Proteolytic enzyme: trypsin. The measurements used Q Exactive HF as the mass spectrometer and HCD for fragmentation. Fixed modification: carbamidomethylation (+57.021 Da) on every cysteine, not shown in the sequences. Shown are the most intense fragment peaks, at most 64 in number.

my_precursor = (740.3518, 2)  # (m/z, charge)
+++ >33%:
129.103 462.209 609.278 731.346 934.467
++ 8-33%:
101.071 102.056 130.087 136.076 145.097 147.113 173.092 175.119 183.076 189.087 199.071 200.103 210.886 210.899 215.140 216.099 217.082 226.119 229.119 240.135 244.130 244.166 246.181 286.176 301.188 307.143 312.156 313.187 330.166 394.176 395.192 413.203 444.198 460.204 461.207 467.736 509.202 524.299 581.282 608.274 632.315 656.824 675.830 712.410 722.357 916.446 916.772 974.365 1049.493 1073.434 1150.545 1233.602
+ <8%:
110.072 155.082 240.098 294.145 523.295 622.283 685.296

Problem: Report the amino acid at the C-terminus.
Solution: K (lysine).

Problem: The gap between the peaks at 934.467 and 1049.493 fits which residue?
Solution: The spacing of 115.026 matches aspartate (D), whose residue mass is 115.027.

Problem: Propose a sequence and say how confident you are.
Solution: ESLTDPSKLDSCK, probability 0.99

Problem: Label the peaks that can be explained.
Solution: 147.11 (y1), 307.14 (y2), 394.18 (y3), 509.20 (y4), 622.28 (y5), 934.47 (y8), 467.74 (y8^2), 1049.49 (y9), 1150.55 (y10), 632.32 (y11^2), 675.83 (y12^2), 217.08 (b2), 330.17 (b3), 129.10 (y1-H2O), 130.09 (y1-NH3), 916.45 (y8-H2O), 199.07 (b2-H2O), 312.16 (b3-H2O), 413.20 (b4-H2O), 102.06 (a1), 189.09 (a2), 731.35 (precursor-H2O^2), 313.19 (internal PSK)

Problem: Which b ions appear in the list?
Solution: b2 and b3.

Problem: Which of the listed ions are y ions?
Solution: y1, y2, y3, y4, y5, y8, y9, y10, y11 and y12.

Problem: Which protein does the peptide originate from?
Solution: Heat shock protein HSP 90-alpha-like (LOC116301725, A0A6P8IJR4, Actinia tenebrosa), residues 61 to 73.